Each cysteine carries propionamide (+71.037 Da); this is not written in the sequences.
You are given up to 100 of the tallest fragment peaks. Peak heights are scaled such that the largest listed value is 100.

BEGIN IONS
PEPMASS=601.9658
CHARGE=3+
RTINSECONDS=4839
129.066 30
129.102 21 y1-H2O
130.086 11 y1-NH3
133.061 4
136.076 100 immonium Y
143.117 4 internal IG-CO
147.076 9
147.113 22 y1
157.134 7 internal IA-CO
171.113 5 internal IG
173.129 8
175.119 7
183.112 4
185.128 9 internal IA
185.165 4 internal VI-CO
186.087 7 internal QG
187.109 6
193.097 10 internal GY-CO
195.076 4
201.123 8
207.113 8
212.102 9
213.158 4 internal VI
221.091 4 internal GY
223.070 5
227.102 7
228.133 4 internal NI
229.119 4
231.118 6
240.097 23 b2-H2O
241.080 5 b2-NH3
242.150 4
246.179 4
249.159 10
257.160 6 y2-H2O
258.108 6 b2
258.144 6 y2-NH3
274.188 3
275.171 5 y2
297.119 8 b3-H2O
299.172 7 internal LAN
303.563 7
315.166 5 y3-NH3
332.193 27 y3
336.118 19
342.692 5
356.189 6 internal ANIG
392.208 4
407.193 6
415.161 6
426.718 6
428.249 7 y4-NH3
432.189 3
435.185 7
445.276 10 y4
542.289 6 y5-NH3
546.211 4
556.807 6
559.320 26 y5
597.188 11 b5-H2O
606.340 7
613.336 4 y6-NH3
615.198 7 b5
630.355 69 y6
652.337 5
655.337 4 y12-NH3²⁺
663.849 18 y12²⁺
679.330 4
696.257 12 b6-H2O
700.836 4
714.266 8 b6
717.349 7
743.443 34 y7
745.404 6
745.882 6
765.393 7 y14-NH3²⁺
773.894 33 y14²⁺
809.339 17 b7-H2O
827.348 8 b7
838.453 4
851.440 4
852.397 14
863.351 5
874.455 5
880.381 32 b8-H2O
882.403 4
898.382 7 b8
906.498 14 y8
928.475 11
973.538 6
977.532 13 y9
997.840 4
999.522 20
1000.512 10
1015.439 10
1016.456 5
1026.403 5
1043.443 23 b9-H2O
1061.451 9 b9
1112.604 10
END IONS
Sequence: EQGYDVIAYLANIGQK and a sodium ion in place of a proton (+21.982 Da), position not fixed by the fragments [90%]
Precursor neutral mass: 1802.876 Da

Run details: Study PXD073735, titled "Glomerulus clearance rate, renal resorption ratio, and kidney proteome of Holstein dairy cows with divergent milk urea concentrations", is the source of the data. Origin (species): Bos taurus. Recorded for this sample: strain: German Holstein; material: kidney cortex and medulla; medium: total mixed ration, 15% crude protein. The sample was digested using trypsin. The mass spectrometer was Q Exactive HF.